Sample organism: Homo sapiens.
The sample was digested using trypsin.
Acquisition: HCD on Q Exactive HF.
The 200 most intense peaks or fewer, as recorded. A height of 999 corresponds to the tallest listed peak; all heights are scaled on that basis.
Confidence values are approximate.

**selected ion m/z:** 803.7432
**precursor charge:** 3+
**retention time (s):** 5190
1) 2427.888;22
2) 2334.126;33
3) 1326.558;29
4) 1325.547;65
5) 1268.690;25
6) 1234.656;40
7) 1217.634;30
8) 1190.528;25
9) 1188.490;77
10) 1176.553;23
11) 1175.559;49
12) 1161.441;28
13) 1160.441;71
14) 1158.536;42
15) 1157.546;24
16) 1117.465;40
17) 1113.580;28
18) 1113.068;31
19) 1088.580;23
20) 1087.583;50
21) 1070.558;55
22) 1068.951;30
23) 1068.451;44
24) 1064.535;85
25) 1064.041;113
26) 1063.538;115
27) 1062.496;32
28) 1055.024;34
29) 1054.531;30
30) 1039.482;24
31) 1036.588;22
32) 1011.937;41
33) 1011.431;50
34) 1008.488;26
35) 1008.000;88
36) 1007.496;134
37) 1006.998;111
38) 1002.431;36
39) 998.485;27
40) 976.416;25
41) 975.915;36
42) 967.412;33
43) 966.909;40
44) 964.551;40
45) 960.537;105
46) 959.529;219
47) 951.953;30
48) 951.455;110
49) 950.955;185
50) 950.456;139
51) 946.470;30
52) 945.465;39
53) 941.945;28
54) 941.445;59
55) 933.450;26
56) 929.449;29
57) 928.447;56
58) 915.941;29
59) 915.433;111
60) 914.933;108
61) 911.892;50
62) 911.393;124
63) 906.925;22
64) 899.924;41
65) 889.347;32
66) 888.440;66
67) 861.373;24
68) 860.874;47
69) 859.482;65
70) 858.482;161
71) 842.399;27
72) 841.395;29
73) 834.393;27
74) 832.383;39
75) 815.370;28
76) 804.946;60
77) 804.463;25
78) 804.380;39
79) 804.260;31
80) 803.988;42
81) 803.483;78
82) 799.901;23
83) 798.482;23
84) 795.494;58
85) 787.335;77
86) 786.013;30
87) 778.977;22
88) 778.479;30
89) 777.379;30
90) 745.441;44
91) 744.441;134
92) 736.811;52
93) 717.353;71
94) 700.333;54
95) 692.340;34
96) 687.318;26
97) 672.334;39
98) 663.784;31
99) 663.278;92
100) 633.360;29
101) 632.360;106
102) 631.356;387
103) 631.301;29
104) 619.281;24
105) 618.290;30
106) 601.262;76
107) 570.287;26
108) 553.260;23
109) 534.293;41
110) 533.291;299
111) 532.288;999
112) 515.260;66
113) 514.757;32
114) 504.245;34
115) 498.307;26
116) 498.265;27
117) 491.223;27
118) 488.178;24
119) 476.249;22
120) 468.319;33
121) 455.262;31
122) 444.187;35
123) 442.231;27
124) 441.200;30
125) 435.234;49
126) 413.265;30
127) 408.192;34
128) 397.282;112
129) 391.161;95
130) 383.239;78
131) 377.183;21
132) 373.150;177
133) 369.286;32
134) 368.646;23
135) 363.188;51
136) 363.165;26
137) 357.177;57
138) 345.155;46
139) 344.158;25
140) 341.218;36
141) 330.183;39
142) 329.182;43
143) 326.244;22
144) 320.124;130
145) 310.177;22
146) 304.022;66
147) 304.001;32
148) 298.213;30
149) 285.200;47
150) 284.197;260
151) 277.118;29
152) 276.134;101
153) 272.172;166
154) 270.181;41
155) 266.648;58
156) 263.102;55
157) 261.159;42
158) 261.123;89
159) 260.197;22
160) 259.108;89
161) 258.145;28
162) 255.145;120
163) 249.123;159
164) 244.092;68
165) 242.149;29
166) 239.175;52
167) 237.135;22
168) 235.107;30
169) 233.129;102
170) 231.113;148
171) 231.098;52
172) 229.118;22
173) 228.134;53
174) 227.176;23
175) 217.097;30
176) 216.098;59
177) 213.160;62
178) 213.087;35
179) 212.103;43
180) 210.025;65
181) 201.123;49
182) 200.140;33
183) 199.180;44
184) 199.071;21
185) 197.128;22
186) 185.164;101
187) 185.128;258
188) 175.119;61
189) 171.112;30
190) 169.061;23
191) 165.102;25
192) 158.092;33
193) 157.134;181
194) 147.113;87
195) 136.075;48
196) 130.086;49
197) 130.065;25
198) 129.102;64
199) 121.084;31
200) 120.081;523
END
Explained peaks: 175.119 (y1 +R) | 272.172 (y2 +P) | 435.234 (y3 +Y) | 532.288 (y4 +P) | 266.648 (y4++) | 631.356 (y5 +V) | 744.441 (y6 +L) | 858.482 (y7 +N) | 959.529 (y8 +T) | 1087.583 (y9 +Q) | 1234.656 (y10 +F) | 263.102 (b2 +FD) | 320.124 (b3 +G) | 391.161 (b4 +A) | 504.245 (b5 +L) | 618.290 (b6 +N) | 717.353 (b7 +V) | 832.383 (b8 +D) | 945.465 (b9 +L) | 1175.559 (b11 +TE) | 158.092 (y1-NH3) | 255.145 (y2-NH3) | 515.260 (y4-NH3) | 1070.558 (y9-NH3) | 1217.634 (y10-NH3) | 373.150 (b4-H2O) | 601.262 (b6-NH3) | 700.333 (b7-NH3) | 928.447 (b9-NH3) | 1157.546 (b11-H2O) | 1158.536 (b11-NH3) | 235.107 (a2) | 363.165 (a4) | 476.249 (a5) | 157.134 (int(AL-CO)) | 185.128 (int(AL)) | 185.164 (int(LV-CO)) | 197.128 (int(VP)) | 200.140 (int(LN-CO)) | 201.123 (int(DL-CO)) | 213.087 (int(TE-H2O)) | 213.160 (int(LV)) | 216.098 (int(TN)) | 228.134 (int(LN)) | 229.118 (int(DL)) | 231.098 (int(TE)) | 233.129 (int(PY-CO)) | 242.149 (int(GAL)) | 244.092 (int(DGA)) | 249.123 (int(EF-CO)) | 259.108 (int(EF-H2O)) | 261.123 (int(PY)) | 276.134 (int(FQ)) | 277.118 (int(EF)) | 329.182 (int(TNL)) | 344.158 (int(QTN)) | 357.177 (int(DGAL)) | 377.183 (int(FQT)) | 442.231 (int(LNVD)) | 491.223 (int(FQTN)) | 120.081 (imm. F) | 136.075 (imm. Y) | 121.084 (imm. F 13C) | 533.291 (y4 13C) | 534.293 (y4 13C2) | 632.360 (y5 13C) | 633.360 (y5 13C2) | 745.441 (y6 13C) | 859.482 (y7 13C) | 929.449 (b9-NH3 13C) | 946.470 (b9 13C) | 960.537 (y8 13C) | 1088.580 (y9 13C) | 1176.553 (b11 13C)
Candidate: FDGALNVDLTEFQTNLVPYPR
Assignment confidence: very strong, 99%
Chemical formula: C110H165N27O34
Theoretical neutral mass: 2408.2012 Da
Mass error: +2.7 ppm
Bond coverage: 18 of 20
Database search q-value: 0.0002
Stretches of unproven order: F1-D2, T10-E11